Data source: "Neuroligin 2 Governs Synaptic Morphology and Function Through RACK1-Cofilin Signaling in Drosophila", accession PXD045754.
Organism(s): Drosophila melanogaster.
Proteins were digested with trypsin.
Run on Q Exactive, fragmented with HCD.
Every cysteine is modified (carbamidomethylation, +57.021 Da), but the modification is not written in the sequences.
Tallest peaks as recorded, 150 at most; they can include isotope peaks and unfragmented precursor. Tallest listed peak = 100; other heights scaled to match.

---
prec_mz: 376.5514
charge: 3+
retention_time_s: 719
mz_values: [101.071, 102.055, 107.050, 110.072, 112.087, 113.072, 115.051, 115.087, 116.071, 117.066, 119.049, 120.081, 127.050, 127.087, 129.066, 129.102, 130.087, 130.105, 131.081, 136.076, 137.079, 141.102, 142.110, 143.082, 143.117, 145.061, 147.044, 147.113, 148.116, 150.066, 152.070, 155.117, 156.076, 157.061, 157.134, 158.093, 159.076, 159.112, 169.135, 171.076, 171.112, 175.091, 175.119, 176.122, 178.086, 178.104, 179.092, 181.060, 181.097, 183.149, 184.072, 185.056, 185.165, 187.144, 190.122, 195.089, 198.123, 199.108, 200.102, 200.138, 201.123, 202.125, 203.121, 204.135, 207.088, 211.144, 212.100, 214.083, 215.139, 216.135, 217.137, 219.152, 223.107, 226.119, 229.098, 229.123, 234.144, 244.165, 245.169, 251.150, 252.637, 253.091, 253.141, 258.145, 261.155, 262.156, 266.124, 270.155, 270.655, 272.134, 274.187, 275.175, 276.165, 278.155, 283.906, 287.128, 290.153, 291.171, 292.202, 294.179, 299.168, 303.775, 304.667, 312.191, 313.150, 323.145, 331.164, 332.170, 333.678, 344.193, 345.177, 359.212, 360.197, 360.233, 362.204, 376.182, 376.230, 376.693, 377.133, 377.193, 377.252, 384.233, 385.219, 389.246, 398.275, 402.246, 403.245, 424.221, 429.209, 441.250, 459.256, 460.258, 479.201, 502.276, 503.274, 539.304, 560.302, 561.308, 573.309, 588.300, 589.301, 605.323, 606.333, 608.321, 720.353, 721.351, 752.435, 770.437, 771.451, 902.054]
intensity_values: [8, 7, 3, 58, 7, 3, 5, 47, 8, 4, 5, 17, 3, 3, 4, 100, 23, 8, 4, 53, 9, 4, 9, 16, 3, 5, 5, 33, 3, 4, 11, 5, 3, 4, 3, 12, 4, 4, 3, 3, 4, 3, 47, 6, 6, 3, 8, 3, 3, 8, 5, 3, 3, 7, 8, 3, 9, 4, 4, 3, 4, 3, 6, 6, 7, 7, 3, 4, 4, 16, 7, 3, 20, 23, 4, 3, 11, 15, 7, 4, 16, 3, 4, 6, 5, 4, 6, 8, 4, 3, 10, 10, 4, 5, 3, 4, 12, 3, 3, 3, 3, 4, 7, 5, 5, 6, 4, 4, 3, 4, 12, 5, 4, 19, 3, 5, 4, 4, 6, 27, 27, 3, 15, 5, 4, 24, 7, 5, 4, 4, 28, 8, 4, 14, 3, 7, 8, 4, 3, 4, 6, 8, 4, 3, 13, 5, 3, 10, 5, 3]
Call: AASKPLTPQSK
Probability: 99%
Other possibilities: n/a
PTMs: none
Error: -2.0 ppm
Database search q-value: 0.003
Protein match: 205 kDa microtubule-associated protein (Map205, P23226)
Position in protein: 1095-1105
Annotated peaks:
y1-H2O 129.102
a2 115.087
y1 147.113
y4 459.256
y1-NH3 130.087
b2 143.082
y2-H2O 216.135
y3-NH3 345.177
y2 234.144
y7 770.437
y4 M+1 460.258
y1-H2O M+1 130.105
y5 560.302
immonium Q 101.071
int PQS 313.150
int PLT 312.191
y5 M+1 561.308
b6-NH3++ 276.165
y3-H2O 344.193
y4-H2O 441.250
y7-H2O 752.435
y3 362.204
y1 M+1 148.116
int PLT-H2O 294.179
b3-H2O 212.100